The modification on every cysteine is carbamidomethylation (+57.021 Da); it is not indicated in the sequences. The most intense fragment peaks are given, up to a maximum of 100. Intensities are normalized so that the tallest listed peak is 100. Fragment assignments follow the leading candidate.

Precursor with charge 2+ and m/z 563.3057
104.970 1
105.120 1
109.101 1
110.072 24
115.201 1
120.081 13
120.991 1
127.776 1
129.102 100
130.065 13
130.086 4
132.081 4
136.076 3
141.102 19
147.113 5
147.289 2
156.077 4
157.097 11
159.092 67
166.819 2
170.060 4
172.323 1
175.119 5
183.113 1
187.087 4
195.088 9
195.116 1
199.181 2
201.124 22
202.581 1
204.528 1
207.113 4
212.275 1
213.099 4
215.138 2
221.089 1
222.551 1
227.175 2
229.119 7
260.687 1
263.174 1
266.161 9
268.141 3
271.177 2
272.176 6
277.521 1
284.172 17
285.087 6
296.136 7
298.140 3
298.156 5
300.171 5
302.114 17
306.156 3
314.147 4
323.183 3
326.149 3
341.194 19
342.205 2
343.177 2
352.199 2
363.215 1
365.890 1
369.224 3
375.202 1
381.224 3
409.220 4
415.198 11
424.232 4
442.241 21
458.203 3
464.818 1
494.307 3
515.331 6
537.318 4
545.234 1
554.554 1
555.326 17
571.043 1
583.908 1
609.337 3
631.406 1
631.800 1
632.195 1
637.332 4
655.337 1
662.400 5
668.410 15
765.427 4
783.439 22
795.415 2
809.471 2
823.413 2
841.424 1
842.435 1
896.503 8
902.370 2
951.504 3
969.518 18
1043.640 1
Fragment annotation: 147.113 = y1, 284.172 = y2, 341.194 = y3, 442.241 = y4, 555.326 = y5, 668.410 = y6, 783.439 = y7, 969.518 = y8, 157.097 = b1, 343.177 = b2, 458.203 = b3, 842.435 = b7, 130.086 = y1-NH3, 266.161 = y2-H2O, 323.183 = y3-H2O, 424.232 = y4-H2O, 537.318 = y5-H2O, 765.427 = y7-H2O, 951.504 = y8-H2O, 129.102 = a1, 195.088 = GH internal, 199.181 = IL-CO internal, 201.124 = DI-CO internal, 215.138 = LT internal, 227.175 = IL internal, 229.119 = DI internal, 296.136 = TGH internal, 302.114 = WD internal, 342.205 = DIL internal, 409.220 = LTGH internal, 415.198 = WDI internal, 110.072 = immonium H, 159.092 = immonium W
Putative peptide: [Carbamyl]-IWDILTGHK 99%
Mods: carbamylation on the N-terminus
Monoisotopic mass: 1124.5978 Da
Precursor error: -0.9 ppm
Intensity explained: 69%
Bond coverage: 8 of 8
Protein match: Eukaryotic translation initiation factor 3 subunit B (EIF3B, P55884)
Protein's organism: Homo sapiens
Order not shown by the fragments: none

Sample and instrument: The analysed material came from Homo sapiens. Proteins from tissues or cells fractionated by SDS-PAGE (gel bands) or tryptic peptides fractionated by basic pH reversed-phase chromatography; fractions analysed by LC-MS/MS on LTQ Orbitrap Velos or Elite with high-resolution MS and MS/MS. Sample details: clinical group: histologically normal; time: adult; material: monocytes; extract: basic reversed-phase peptide fractionation; method: basic reversed-phase fractionation, LTQ Orbitrap Velos; fraction: 03. The method of fragmentation was HCD.